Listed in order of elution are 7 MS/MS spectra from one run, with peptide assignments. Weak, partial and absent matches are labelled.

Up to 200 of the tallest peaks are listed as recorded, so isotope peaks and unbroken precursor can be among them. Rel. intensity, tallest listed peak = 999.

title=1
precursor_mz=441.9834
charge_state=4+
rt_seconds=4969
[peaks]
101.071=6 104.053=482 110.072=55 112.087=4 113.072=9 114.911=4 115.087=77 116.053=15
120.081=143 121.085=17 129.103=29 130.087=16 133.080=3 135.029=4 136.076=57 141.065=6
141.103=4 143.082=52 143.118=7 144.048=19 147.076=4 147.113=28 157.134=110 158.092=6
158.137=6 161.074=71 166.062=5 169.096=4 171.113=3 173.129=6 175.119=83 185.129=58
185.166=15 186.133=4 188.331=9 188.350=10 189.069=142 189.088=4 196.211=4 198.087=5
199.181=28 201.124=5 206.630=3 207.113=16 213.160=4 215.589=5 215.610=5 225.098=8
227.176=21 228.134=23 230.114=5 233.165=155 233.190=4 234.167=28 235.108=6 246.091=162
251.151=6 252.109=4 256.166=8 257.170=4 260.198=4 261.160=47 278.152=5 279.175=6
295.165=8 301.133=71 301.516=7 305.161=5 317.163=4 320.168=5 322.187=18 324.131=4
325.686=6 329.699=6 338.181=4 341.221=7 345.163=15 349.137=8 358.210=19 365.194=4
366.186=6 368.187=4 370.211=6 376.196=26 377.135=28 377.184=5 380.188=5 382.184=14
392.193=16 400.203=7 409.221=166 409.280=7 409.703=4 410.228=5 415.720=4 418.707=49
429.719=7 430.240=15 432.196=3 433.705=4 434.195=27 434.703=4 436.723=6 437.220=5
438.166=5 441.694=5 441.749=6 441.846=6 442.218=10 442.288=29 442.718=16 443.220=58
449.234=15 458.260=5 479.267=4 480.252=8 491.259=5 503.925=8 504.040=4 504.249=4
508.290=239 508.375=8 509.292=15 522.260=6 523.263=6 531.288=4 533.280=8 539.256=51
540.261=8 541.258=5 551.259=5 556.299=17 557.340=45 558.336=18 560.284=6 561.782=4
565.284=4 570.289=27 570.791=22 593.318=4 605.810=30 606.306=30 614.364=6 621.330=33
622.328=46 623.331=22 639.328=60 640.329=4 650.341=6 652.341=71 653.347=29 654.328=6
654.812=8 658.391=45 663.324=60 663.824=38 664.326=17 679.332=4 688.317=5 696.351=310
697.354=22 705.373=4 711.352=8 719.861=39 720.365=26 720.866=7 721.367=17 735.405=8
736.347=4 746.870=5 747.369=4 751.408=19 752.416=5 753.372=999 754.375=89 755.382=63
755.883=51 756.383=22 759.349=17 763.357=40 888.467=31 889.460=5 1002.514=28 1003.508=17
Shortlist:
1. AAIALDAHNHVLYSNR 0.99
Annotated peaks:
Imm-H	110.072
Imm-R-NH3	112.087
a2	115.087
Imm-Y	136.076
b2	143.082
y1-NH3	158.092
y1	175.119
b3	256.166
y3	376.196
y12+++	480.252
y13+++	503.925
y4	539.256
y4 isotope	540.261
y9-NH3++	561.782
y9++	570.289
y9++ isotope	570.791
y10++	605.810
y10++ isotope	606.306
y5	652.341
y5 isotope	653.347
y11-H2O++	654.328
y11-NH3++	654.812
y11++	663.324
y11++ isotope	663.824
y11++ 2nd isotope	664.326
y12-NH3++	711.352
y12++	719.861
y12++ isotope	720.365
y12++ 2nd isotope	720.866
y13-NH3++	746.870
y13-NH3++ isotope	747.369
y6	751.408
y6 isotope	752.416
y7	888.467
y8	1002.514

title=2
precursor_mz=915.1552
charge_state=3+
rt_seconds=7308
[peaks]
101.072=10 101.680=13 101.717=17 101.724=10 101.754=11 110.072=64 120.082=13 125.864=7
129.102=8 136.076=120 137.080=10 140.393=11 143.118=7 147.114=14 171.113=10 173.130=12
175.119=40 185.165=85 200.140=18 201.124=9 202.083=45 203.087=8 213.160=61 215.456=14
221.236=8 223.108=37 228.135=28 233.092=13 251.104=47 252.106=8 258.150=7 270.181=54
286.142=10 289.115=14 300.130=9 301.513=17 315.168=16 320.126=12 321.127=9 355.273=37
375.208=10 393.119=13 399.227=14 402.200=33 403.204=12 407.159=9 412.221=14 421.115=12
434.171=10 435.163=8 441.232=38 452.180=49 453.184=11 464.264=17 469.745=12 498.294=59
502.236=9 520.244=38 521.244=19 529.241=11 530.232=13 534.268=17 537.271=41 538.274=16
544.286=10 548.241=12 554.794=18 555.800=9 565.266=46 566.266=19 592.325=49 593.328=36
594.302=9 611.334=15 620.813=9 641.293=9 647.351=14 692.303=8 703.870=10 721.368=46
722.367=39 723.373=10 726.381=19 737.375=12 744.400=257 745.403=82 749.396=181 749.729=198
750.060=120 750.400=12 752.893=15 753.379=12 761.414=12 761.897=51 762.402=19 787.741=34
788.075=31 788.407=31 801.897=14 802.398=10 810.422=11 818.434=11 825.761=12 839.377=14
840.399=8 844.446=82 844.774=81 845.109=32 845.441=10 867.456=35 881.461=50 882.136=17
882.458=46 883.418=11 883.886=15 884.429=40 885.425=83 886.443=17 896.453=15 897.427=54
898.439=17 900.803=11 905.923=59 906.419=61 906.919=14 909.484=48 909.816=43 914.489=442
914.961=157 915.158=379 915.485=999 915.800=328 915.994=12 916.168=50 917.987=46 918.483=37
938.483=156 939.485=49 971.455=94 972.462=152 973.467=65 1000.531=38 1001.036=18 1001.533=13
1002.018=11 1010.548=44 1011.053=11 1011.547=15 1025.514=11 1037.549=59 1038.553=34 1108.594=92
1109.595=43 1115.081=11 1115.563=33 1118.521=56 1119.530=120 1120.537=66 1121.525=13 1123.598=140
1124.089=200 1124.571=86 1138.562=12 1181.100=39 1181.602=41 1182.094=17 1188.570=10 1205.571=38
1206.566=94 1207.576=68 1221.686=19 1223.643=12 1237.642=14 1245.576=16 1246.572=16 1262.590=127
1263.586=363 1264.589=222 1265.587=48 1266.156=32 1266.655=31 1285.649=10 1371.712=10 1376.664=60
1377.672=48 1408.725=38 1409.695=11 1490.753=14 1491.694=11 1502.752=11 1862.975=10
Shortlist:
1. VLGLDPEK[+57.0215]TNVNGGAIAVGHPLGASGSR 0.65
2. VLGLDPE[+57.0215]KTNVNGGAIAVGHPLGASGSR 0.05
Localization is not certain.
Annotated peaks (top candidate):
Imm-H	110.072
y1	175.119
a2	185.165
b2	213.160
internal AVG	228.135
b3	270.181
internal GLD	286.142
internal NGGA	300.130
y7-H2O++	315.168
internal LGLD	399.227
internal PEK[+57.0215]	412.221
y9++	441.232
y10++	469.745
b5	498.294
y6	534.268
y12++	554.794
y13++	611.334
y7	647.351
y16++	703.870
b14++	726.381
y8	744.400
y8 isotope	745.403
b15-H2O++	752.893
b15-NH3++	753.379
b15++	761.897
b15++ isotope	762.402
b16++	818.434
y19++	867.456
y9	881.461
y27+++	882.136
y9 isotope	882.458
precursor-NH3+++	909.484
precursor-NH3+++ isotope	909.816
precursor+++	915.158
precursor+++ isotope	915.485
y20++	917.987
y20++ isotope	918.483
y10	938.483
y10 isotope	939.485
b20++	1000.531
b20++ isotope	1001.036
b20++ 2nd isotope	1001.533
y21-NH3++	1002.018
b9	1010.548
b9 isotope	1011.547
y11	1037.549
y11 isotope	1038.553
y12	1108.594
y12 isotope	1109.595
y23-NH3++	1115.081
y23++	1123.598
y24++	1181.100
y24++ isotope	1181.602
y24++ 2nd isotope	1182.094
y13	1221.686
y25++	1237.642
y26++	1266.156
y26++ isotope	1266.655
b19	1862.975

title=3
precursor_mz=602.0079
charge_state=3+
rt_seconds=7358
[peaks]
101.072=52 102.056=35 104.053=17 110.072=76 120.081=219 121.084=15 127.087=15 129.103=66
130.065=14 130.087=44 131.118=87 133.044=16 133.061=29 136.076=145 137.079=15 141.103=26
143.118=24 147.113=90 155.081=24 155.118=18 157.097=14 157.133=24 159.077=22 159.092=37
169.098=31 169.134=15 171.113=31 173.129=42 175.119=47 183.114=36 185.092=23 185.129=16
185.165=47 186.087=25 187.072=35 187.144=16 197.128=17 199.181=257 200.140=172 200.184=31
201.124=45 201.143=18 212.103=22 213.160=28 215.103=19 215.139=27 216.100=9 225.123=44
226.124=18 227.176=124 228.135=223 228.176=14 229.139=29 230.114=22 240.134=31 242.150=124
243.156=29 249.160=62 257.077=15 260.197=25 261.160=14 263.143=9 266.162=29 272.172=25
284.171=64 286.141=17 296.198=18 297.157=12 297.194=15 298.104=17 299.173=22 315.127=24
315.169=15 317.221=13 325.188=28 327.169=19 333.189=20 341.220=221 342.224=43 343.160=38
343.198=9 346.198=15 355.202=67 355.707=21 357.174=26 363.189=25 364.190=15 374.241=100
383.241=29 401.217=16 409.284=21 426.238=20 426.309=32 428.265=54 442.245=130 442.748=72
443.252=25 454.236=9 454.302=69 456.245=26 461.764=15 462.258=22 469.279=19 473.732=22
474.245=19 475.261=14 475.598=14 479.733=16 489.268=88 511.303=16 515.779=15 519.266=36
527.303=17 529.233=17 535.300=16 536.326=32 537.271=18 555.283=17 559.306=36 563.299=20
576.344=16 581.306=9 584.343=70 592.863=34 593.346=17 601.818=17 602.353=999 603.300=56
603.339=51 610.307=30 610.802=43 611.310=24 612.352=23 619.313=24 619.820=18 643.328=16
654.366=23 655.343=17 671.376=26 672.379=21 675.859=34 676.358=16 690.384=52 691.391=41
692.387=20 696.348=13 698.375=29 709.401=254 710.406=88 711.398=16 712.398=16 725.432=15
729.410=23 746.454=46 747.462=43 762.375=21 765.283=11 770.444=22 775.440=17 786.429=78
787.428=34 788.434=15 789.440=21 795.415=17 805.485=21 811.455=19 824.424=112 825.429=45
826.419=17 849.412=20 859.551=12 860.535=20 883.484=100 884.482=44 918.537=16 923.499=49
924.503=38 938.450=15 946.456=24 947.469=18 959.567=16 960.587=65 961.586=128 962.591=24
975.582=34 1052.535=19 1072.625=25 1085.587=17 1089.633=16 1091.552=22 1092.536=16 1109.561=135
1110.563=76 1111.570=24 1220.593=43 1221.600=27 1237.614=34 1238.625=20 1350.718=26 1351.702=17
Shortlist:
1. ILNIIQGEVDPTQVHK 0.90
Annotated peaks:
Imm-Q	101.072
Imm-E	102.056
Imm-H	110.072
y1-H2O	129.103
y1-NH3	130.087
y1	147.113
a2	199.181
a2 isotope	200.184
b2	227.176
b2 isotope	228.176
y2-H2O	266.162
y2	284.171
internal GEV	286.141
internal IQG	299.173
internal PTQ	327.169
b3	341.220
b3 isotope	342.224
y6-H2O++	346.198
y6++	355.202
y6++ isotope	355.707
y3	383.241
internal PTQV	426.238
a4	426.309
b4	454.302
y8++	462.258
internal NIIQ	469.279
y4	511.303
y10++	555.283
internal PTQVH	563.299
y11-H2O++	610.307
y11-NH3++	610.802
y5	612.352
y11++	619.313
y11++ isotope	619.820
y12++	675.859
y12++ isotope	676.358
y6	709.401
y6 isotope	710.406
y7	824.424
y7 isotope	825.429
y8	923.499
y8 isotope	924.503
y9	1052.535
y10-H2O	1091.552
y10-NH3	1092.536
y10	1109.561
y10 isotope	1110.563
y10 2nd isotope	1111.570
y11-NH3	1220.593
y11-NH3 isotope	1221.600
y11	1237.614
y11 isotope	1238.625
y12	1350.718

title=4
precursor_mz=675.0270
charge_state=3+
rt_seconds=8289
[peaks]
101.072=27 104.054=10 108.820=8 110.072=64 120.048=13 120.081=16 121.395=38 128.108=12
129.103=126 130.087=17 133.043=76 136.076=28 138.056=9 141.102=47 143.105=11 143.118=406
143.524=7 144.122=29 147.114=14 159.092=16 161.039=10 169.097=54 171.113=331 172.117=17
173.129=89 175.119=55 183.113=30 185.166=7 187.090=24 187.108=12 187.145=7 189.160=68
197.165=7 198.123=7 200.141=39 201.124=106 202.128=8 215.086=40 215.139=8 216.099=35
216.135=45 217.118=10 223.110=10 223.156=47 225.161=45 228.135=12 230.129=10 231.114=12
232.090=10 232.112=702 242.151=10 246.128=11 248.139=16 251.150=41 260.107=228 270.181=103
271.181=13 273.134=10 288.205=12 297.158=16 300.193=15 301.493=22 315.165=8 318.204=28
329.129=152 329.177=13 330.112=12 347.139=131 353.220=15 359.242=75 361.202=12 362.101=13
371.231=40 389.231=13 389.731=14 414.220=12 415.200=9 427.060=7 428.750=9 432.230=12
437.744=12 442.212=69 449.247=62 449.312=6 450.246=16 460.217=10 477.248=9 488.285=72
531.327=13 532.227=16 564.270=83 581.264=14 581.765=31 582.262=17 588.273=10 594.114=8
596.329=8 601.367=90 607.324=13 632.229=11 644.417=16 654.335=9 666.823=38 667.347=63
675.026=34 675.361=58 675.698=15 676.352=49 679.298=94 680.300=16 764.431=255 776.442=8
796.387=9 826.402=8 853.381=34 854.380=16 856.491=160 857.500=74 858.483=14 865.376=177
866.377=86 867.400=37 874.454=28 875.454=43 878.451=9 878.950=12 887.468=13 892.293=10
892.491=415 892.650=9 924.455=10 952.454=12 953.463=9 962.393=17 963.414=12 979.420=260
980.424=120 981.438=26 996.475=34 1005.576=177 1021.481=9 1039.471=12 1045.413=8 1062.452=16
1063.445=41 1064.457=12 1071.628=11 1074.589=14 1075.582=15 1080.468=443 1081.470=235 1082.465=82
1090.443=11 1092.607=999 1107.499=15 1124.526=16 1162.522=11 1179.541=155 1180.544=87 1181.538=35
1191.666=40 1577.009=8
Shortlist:
1. HIQIDMDVSKPDLTAALR 0.90
Annotated peaks:
Imm-Q	101.072
Imm-M	104.054
Imm-H	110.072
y1	175.119
a2	223.156
b2	251.150
y2	288.205
y3	359.242
b3-H2O	361.202
y8++	428.750
y5	531.327
b5	607.324
y6	644.417
precursor+++	675.026
precursor+++ isotope	675.361
precursor+++ 2nd isotope	675.698
b7	853.381
b7 isotope	854.380
y8	856.491
y8 isotope	857.500
y16-NH3++	878.451
y16-NH3++ isotope	878.950
b8	952.454
b8 isotope	953.463
b9-H2O	1021.481
b9	1039.471
y10	1071.628

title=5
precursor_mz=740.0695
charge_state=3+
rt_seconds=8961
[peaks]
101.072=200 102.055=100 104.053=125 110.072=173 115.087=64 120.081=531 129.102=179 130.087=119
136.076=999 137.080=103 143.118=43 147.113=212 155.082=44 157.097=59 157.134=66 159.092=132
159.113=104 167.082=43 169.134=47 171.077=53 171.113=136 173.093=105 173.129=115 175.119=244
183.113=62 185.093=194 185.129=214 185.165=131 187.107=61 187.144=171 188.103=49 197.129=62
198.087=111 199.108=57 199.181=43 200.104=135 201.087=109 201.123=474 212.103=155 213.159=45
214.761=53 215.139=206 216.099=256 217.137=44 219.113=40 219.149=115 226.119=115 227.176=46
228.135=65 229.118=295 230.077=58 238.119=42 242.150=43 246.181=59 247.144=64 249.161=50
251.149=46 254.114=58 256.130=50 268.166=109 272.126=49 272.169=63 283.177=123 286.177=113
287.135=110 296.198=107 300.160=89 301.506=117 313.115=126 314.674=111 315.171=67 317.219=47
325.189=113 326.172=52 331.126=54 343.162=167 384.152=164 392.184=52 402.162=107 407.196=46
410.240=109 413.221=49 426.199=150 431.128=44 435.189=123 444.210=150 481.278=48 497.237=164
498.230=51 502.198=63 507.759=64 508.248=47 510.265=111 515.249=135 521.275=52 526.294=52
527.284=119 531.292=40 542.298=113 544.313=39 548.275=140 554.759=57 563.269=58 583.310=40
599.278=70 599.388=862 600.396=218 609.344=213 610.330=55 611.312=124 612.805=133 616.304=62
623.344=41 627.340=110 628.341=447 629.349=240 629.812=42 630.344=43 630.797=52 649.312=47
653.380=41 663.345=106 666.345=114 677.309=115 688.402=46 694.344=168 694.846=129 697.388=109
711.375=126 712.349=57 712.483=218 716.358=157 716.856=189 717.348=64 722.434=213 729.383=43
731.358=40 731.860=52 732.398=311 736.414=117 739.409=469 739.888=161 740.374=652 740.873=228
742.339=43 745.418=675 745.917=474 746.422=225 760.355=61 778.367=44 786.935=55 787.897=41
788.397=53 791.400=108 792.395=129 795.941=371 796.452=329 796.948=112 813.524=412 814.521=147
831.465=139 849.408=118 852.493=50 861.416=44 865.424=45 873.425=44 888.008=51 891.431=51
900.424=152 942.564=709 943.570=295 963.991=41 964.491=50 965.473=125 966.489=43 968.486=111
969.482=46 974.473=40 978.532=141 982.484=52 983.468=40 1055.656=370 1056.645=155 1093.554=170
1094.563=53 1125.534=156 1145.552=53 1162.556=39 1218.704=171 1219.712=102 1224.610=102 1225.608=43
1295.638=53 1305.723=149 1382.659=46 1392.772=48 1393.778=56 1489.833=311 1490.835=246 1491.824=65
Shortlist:
1. LDNTALTPSSYIETLPK[+57.0215]AVK 0.70
Annotated peaks:
Imm-E	102.055
y1-H2O	129.102
y1-NH3	130.087
Imm-Y	136.076
Imm-Y isotope	137.080
internal AV-CO	143.118
y1	147.113
internal TA-H2O	155.082
internal PS-CO	157.097
internal AL-CO	157.134
y3++	159.113
internal PS-H2O	167.082
internal AV	171.113
internal TA	173.093
internal PS	185.093
internal AL	185.129
internal LT-CO	187.144
internal NT-CO	188.103
internal LT-H2O	197.129
internal NT-H2O	198.087
internal TP	199.108
a2	201.123
internal LT	215.139
internal NT	216.099
b2	229.118
internal DN	230.077
y2	246.181
internal PSS-H2O	254.114
internal TAL-H2O	268.166
internal PSS	272.126
internal PK[+57.0215]	283.177
internal TAL	286.177
internal NTA	287.135
internal DNT-H2O	313.115
a3	315.171
y3	317.219
internal DNT	331.126
b3	343.162
internal DNTA	402.162
b4-H2O	426.199
internal PSSY	435.189
b4	444.210
b5-H2O	497.237
b5-NH3	498.230
b5	515.249
internal PSSYI	548.275
y5	599.388
y5 isotope	600.396
b6-H2O	610.330
b6-NH3	611.312
b6	628.341
b6 isotope	629.349
y11++	653.380
b7-H2O	711.375
b7-NH3	712.349
y6	712.483
b7	729.383
y13-H2O++	736.414
y13++	745.418
y13++ isotope	745.917
y13++ 2nd isotope	746.422
y14-H2O++	786.935
y14++	795.941
y7	813.524
y7 isotope	814.521
y15++	852.493
y16++	888.008
y8	942.564
y8 isotope	943.570
b10-H2O	982.484
b10-NH3	983.468
y9	1055.656
b11-H2O	1145.552
y10	1218.704
y10 isotope	1219.712
y11	1305.723
y12	1392.772
y12 isotope	1393.778
y13	1489.833
y13 isotope	1490.835

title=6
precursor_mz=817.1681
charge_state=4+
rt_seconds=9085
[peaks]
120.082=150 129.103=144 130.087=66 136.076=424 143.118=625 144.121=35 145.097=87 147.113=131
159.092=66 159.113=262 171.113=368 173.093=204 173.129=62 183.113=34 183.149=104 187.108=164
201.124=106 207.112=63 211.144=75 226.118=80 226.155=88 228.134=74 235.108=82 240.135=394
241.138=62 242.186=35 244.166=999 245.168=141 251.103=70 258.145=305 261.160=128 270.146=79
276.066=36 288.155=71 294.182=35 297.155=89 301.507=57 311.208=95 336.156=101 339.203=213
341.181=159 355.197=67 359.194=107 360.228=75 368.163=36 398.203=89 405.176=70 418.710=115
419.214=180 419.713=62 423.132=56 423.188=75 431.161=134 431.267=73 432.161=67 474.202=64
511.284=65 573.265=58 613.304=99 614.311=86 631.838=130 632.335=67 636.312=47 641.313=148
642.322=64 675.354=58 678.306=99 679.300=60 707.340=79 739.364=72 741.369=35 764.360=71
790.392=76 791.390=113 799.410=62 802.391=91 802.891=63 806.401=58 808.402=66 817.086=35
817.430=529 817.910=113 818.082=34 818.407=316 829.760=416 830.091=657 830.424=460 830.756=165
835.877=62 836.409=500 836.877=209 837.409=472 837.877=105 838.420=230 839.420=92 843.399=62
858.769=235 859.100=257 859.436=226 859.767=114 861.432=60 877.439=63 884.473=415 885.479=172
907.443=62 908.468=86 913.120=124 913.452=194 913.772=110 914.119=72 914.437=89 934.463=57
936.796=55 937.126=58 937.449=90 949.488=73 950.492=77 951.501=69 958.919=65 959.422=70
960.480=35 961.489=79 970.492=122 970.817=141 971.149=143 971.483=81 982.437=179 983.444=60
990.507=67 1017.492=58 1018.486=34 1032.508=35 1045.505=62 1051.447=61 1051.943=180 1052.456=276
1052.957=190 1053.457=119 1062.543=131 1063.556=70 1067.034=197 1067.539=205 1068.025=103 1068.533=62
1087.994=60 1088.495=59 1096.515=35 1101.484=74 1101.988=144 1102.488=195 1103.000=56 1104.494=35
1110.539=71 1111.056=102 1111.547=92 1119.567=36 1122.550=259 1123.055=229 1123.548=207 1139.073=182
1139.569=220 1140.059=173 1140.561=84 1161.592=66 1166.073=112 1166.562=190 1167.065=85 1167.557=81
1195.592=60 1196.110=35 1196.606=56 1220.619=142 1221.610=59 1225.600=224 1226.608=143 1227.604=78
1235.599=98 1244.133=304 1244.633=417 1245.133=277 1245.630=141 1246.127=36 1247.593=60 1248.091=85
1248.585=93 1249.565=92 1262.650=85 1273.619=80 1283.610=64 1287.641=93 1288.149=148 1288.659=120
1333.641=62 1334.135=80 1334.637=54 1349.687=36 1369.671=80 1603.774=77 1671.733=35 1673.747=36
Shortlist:
1. GISVTAYSPLGSPDRPWAK[+57.0215]PEDPSLLDDPK 0.65
Annotated peaks:
y1-H2O	129.103
y1-NH3	130.087
Imm-Y	136.076
a2	143.118
a2 isotope	144.121
internal TA-CO	145.097
y1	147.113
Imm-W	159.092
internal SV-CO	159.113
b2	171.113
internal TA	173.093
internal IS-CO	173.129
internal IS-H2O	183.113
internal PL-CO	183.149
internal SV	187.108
internal IS	201.124
internal AY-CO	207.112
internal PL	211.144
y2-H2O	226.155
internal AY	235.108
b3-H2O	240.135
b3-H2O isotope	241.138
y2	244.166
y2 isotope	245.168
internal YS	251.103
b3	258.145
internal SVT-H2O	270.146
internal SVT	288.155
internal TAY	336.156
b4-H2O	339.203
y3-H2O	341.181
internal SPLG	355.197
y3	359.194
internal TAYS	423.188
b6-H2O	511.284
y11++	613.304
internal PSLLDD	641.313
internal PSLLDD isotope	642.322
y22+++	829.760
y22+++ isotope	830.091
y22+++ 2nd isotope	830.424
y22+++ 3rd isotope	830.756
y23+++	858.769
y23+++ isotope	859.100
y23+++ 2nd isotope	859.436
y23+++ 3rd isotope	859.767
y8	884.473
y8 isotope	885.479
y24+++	913.120
y24+++ isotope	913.452
y25+++	936.796
y25+++ isotope	937.126
y26+++	970.492
y28+++	1032.508
y18++	1067.034
y18++ isotope	1067.539
y20++	1139.073
y20++ isotope	1139.569
y21++	1195.592
y11	1225.600
y11 isotope	1226.608
y11 2nd isotope	1227.604
y22++	1244.133
y22++ isotope	1244.633
y22++ 2nd isotope	1245.133
y22++ 3rd isotope	1245.630
y23++	1287.641
y23++ isotope	1288.149
y23++ 2nd isotope	1288.659

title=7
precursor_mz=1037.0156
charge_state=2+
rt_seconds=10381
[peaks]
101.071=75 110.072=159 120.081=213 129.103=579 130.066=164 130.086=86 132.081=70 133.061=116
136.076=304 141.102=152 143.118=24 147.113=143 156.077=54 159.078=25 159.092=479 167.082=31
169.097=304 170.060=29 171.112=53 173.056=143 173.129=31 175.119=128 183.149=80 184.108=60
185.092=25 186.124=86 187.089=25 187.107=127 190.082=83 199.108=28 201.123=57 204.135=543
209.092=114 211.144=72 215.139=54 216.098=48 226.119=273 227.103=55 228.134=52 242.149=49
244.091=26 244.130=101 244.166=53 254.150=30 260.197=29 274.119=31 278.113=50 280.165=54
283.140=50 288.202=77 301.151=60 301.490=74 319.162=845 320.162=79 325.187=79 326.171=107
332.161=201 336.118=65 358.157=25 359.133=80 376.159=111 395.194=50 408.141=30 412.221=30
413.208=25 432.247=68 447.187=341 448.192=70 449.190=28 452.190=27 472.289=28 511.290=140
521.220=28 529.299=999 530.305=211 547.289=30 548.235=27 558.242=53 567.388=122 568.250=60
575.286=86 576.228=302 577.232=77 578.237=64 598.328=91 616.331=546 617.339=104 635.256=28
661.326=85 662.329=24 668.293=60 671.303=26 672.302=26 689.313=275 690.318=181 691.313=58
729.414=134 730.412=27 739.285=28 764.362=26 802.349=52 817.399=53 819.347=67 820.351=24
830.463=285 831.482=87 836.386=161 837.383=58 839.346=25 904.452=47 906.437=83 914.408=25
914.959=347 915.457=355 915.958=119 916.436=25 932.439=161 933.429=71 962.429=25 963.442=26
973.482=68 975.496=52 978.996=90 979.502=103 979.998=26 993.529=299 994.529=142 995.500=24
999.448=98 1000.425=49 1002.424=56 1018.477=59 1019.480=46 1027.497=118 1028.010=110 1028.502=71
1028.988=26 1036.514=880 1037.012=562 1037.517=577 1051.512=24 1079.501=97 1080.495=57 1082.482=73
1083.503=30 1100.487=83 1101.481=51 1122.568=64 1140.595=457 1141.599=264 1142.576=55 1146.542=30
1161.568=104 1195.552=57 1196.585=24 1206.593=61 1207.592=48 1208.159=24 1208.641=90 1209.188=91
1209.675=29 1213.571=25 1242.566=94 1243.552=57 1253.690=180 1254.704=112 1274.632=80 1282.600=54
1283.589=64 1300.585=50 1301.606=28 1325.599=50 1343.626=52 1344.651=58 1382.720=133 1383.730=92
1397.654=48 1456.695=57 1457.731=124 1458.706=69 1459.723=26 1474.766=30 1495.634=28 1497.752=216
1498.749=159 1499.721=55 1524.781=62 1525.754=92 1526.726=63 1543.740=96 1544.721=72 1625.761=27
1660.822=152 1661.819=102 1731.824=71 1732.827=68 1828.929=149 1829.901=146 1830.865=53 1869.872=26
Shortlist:
1. DKPAYDEIFYTLSPIN[+0.9840]GK picked at isotope +1 0.90
Annotated peaks:
Imm-F	120.081
y1-H2O	129.103
y1-NH3	130.086
Imm-Y	136.076
internal PA-CO	141.102
y1	147.113
internal SP-H2O	167.082
internal PA	169.097
internal N[+0.9840]G	173.056
internal LS-CO	173.129
internal PI-CO	183.149
internal SP	185.092
y2-H2O	186.124
y2-NH3	187.107
internal LS	201.123
y2	204.135
internal PI	211.144
internal TL	215.139
b2-H2O	226.119
b2-NH3	227.103
b2	244.130
y3-H2O	301.151
y3	319.162
y3 isotope	320.162
internal PIN[+0.9840]	326.171
internal PAY	332.161
b4-NH3	395.194
internal YDE	408.141
b4	412.221
y4	432.247
internal PAYD	447.187
internal PAYD isotope	448.192
y5	529.299
y5 isotope	530.305
a5	547.289
b5	575.286
internal PAYDE	576.228
internal PAYDE isotope	577.232
y6-H2O	598.328
y6	616.331
y6 isotope	617.339
b11++	672.302
internal PAYDEI	689.313
internal PAYDEI isotope	690.318
y7	729.414
y7 isotope	730.412
b7	819.347
b7 isotope	820.351
y8	830.463
y16-NH3++	906.437
y16++	914.959
y16++ isotope	915.457
y16++ 2nd isotope	915.958
b8	932.439
y17++	978.996
y17++ isotope	979.502
y17++ 2nd isotope	979.998
y9	993.529
y9 isotope	994.529
precursor-H2O++	1027.497
precursor++	1036.514
precursor++ isotope	1037.012
precursor++ 2nd isotope	1037.517
a9	1051.512
b9	1079.501
b9 isotope	1080.495
y10-H2O	1122.568
y10	1140.595
y10 isotope	1141.599
b10	1242.566
y11	1253.690
y11 isotope	1254.704
b11-H2O	1325.599
b11	1343.626
y12	1382.720
y12 isotope	1383.730
b12	1456.695
y13	1497.752
y13 isotope	1498.749
b13-NH3	1526.726
b13	1543.740
y14	1660.822
y14 isotope	1661.819
y16	1828.929

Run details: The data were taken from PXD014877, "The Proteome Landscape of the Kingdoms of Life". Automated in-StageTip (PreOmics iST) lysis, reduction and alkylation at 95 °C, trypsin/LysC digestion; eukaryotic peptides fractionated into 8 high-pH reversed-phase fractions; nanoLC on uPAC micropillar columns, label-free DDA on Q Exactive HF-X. Sample details: organism: Gallus gallus; fraction: high-pH fraction 7. Proteolysis: trypsin. Fragmentation | HCD.